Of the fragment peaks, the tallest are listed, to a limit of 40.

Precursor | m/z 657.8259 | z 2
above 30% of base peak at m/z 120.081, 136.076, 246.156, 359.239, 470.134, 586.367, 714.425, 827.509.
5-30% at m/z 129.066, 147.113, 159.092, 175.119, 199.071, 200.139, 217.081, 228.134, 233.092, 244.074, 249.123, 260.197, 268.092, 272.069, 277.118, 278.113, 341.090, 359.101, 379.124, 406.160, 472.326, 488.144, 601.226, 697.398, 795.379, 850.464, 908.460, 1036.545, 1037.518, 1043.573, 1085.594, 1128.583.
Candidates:
1. (-17.03)-QC(+57.02)SEIQNLLAR, 99%
Modifications: cyclisation to pyroglutamate on the N-terminus and carbamidomethylation on C2 | Precursor error: -1.9 ppm | Intensity explained: 60%
Matched peaks:
y6 714.425
y5 586.367
y7 827.509
b4-H2O 470.134
y2 246.156
y3 359.239
y1 175.119
b4 488.144
internal SE 217.081
internal SE-H2O 199.071
b3 359.101
b2 272.069
internal NL-CO 200.139
b3-H2O 341.090
y4 472.326
y6-NH3 697.398
internal NL 228.134
a2 244.074
b5 601.226

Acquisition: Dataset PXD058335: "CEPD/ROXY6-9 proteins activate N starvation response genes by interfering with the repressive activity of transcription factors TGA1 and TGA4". Sample organism: Arabidopsis thaliana. Digestion of the proteins employed trypsin. The mass spectrometer was Q Exactive HF. Peaks come from MaxQuant's processed lists, in which most multiply charged fragments are given as 1+.